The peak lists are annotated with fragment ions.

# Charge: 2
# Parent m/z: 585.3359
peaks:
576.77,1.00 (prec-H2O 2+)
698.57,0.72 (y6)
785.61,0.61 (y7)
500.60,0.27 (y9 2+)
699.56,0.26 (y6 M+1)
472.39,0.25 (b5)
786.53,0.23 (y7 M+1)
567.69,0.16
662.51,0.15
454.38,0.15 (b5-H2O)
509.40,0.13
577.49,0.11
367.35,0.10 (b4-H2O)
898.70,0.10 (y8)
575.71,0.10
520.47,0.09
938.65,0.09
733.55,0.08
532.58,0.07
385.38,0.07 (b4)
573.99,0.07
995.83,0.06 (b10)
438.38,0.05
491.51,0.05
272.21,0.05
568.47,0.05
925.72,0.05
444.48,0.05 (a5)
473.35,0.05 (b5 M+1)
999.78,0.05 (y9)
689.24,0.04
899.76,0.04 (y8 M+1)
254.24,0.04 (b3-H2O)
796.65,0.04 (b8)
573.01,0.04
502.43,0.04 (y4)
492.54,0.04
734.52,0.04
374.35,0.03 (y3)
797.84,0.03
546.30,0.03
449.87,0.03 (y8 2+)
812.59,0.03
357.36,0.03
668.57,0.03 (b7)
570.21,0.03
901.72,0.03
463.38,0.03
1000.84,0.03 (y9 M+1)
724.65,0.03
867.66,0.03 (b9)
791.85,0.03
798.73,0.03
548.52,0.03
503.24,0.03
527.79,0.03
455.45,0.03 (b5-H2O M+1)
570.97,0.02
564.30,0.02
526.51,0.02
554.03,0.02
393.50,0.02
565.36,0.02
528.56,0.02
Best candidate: GITLSPVQAQR (prob. 99%)
Precursor mass error: +0.7 ppm
Share of listed intensity explained: 68%

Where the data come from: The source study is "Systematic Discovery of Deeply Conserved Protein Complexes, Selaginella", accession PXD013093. Species sampled: Selaginella moellendorffii. Experimental condition: run type: fraction series; material: green tissue; extract: native protein extract, size exclusion chromatography; fraction: SEC fraction 20. Proteins were digested with trypsin. Instrument of acquisition: Orbitrap Fusion Lumos. Low-resolution MS/MS; allow 0.5 m/z on fragment masses.